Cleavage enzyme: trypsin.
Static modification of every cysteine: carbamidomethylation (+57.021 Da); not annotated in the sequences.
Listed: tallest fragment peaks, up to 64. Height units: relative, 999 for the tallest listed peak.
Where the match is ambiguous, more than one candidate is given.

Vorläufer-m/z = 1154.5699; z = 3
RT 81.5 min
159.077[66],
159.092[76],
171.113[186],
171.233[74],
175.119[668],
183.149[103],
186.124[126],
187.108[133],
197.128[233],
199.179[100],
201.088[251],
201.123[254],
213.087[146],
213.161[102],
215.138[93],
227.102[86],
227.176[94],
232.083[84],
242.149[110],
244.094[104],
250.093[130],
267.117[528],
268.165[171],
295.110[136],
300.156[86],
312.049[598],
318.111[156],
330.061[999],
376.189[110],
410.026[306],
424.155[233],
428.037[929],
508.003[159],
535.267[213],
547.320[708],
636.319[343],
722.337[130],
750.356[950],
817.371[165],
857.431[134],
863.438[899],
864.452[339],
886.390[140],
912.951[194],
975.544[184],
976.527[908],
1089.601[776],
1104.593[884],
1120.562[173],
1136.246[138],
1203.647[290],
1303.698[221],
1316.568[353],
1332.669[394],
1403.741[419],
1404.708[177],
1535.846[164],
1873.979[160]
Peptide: MADLLDATHGYQLTEVAEEADVLLLNTCSIR (confidence 90%)
Chemical formula: C148H241N39O52S2
Calculated mass: 3460.6854 Da
Intensity explained: 34%
Bond coverage: 10 of 30
Precursor neutral mass: 3460.688 Da
Labelled peaks: [(175.119, "y1+"), (535.267, "y4+"), (636.319, "y5+"), (750.356, "y6+"), (863.438, "y7+"), (976.527, "y8+"), (1089.601, "y9+"), (1303.698, "y11+"), (318.111, "b3+"), (1316.568, "b12+"), (1404.708, "b26-H2O++"), (300.156, "int(ADL)")]